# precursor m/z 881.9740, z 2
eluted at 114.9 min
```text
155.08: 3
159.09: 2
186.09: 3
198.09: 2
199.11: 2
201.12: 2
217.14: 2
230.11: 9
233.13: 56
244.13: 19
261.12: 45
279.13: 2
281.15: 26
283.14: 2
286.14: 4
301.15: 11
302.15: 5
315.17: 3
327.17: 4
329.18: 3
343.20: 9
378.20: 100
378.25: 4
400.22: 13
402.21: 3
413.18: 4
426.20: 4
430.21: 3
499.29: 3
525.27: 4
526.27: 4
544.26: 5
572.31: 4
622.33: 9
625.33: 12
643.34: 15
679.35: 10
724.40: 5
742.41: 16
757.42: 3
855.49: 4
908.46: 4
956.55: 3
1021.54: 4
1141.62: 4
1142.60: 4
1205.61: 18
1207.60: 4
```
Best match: SGVVTQAVLTQGPFPYV, 0.99
Mods: none | Molecular formula: C82H127N19O24 | Backbone bonds with an ion: 12 of 16 | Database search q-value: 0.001 | Protein match: Fucoxanthin chl a/c light-harvesting protein (Lhcr4, B8C0K3) | Observed mass: 1761.933 Da | Residues the ladder does not order: S1-V3, T5-Q6, Y16-V17
Marked peaks:
y3 378.20
PY-28 internal 233.13
PY internal 261.12
y2 281.15
b3 244.13
b8 742.41
b7 643.34
VTQA internal 400.22
b7-18 625.33
TQA internal 301.15
y6 679.35
y5 622.33
b4 343.20
TQ internal 230.11
GPF internal 302.15
b8-18 724.40
b6 572.31
b9 855.49
y8 908.46
y4 525.27
y9 1021.54
b12 1141.62
QGPF internal 430.21
b10 956.55
VTQ internal 329.18
GP internal 155.08
QG internal 186.09
VT internal 201.12
QGP internal 283.14

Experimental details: Log-phase biomass pooled from duplicate cultures; SDS/HEPES lysis, DTT/iodoacetamide, magnetic bead (SP3-like) cleanup, overnight trypsin digestion; reverse-phase LC-MS/MS on a Q Exactive, technical triplicate injections, spectral counting. Conditions of this sample: organism: Thalassiosira pseudonana; strain: CCMP1335; material: whole cells; treatment: cobalt added (no zinc); time: log phase; medium: EDTA-buffered trace metal seawater medium. Digestion enzyme: trypsin. For these measurements the instrument was Q Exactive.